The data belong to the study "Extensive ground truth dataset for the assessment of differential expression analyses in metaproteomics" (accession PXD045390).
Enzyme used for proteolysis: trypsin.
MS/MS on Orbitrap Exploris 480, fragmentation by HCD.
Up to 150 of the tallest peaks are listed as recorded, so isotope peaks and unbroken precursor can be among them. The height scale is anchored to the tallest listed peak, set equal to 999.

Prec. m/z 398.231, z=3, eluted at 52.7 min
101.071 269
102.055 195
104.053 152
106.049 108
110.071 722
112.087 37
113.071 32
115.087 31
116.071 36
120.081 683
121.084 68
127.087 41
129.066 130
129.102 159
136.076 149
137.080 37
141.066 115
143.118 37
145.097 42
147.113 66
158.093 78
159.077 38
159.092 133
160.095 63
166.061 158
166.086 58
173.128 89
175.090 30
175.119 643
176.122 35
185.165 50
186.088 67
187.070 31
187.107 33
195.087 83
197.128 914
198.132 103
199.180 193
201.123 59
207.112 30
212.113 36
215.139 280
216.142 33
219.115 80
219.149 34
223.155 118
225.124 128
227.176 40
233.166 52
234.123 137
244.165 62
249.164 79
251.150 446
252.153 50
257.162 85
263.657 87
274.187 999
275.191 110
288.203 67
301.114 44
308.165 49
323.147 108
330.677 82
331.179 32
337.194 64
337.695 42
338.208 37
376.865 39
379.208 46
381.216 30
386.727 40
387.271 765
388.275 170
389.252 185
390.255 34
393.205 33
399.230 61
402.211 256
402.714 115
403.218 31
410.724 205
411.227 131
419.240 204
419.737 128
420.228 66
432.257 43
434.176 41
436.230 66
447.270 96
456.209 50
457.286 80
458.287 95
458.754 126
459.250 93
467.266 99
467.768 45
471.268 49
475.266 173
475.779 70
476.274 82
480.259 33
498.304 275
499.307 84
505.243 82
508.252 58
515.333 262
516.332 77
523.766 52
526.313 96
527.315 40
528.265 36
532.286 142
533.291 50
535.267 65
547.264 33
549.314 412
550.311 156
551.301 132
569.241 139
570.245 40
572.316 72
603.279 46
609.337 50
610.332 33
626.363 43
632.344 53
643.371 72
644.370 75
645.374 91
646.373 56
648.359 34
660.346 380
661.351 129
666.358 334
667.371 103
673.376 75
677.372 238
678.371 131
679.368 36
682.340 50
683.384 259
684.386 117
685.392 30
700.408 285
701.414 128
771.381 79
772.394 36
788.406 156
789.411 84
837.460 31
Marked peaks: y1 +R at 175.12; y2 +V at 274.19; y3 +L at 387.27; y4 +Q at 515.33; y6 +GQ at 700.41; y7 +H at 837.46; y7 2+ at 419.24; y8 2+ +L at 475.78; y1-NH3 at 158.09; y2-NH3 at 257.16; y4-NH3 at 498.30; y5-NH3 at 626.36; y6-NH3 at 683.38; y7-NH3 2+ at 410.72; y8-NH3 2+ at 467.27; b2-H2O at 225.12; b3-H2O at 338.21; b4-H2O at 475.27; b5-H2O at 532.29; b6-H2O at 660.35; b6-H2O 2+ at 330.68; b7-H2O at 788.41; a1 at 102.06; a2 at 215.14; int(GQ) at 186.09; int(HG) at 195.09; int(LL-CO) at 199.18; int(LH-CO) at 223.16; int(LL) at 227.18; int(LH) at 251.15; int(HGQ) at 323.15; int(LHGQ) at 436.23; imm(Q) at 101.07; imm(H) at 110.07; imm(R-NH3) at 112.09; y1 M+1 at 176.12; a2 M+1 at 216.14; int(LH) M+1 at 252.15; y2 M+1 at 275.19; b6-H2O 2+ M+1 at 331.18; y3 M+1 at 388.28; y7-NH3 2+ M+1 at 411.23; y8-NH3 2+ M+1 at 467.77; b4-H2O M+1 at 476.27; y4-NH3 M+1 at 499.31; y4 M+1 at 516.33; b5-H2O M+1 at 533.29; b6-H2O M+1 at 661.35; y6-NH3 M+1 at 684.39; y6-NH3 M+2 at 685.39; y6 M+1 at 701.41; b7-H2O M+1 at 789.41
Likeliest peptide: ELLHGQQLVR
Assignment confidence: 0.99
Alternative assignments: none
Modified residues: none
Theoretical neutral mass: 1191.6724 Da
Backbone bonds with an ion: 7 of 9
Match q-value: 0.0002
Residues the ladder does not order: E1-L2, G5-Q6